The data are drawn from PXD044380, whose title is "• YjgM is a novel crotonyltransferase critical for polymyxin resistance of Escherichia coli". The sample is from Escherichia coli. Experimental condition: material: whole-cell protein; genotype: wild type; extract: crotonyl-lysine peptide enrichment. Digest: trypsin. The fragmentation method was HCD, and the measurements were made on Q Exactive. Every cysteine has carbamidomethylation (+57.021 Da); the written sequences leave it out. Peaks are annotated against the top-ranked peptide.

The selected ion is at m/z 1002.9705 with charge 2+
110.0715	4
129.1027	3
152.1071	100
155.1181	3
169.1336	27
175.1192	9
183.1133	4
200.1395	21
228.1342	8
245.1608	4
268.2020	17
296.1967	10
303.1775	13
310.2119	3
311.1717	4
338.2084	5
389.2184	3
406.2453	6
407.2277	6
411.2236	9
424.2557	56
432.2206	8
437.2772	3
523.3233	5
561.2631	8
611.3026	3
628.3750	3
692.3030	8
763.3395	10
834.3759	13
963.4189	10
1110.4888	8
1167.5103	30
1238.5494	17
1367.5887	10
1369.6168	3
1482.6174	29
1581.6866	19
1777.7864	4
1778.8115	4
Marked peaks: y(1) 175.12, y(2) 303.18, y(3) 432.22, y(4) 561.26, y(5) 692.30, y(6) 763.34, y(7) 834.38, y(8) 963.42, y(9) 1110.49, y(10) 1167.51, y(11) 1238.55, y(12) 1367.59, y(13) 1482.62, y(14) 1581.69, b(2) 228.13, b(3) 424.26, b(4) 523.32, b(3)-H2O 406.25, b(3)-NH3 407.23, a(2) 200.14, int. K(cr)V-CO 268.20, int. K(cr)V 296.20, int. IK(cr) 310.21, int. K(cr)VD 411.22
Candidates, best first:
1. NIK(cr)VDEAGFEAAMEEQR, probability 0.99
Precursor error: +0.3 ppm; Explained intensity: 65%; Bond coverage: 15 of 16; Neutral mass: 2003.926 Da; Residues whose order the peaks leave open: N1-I2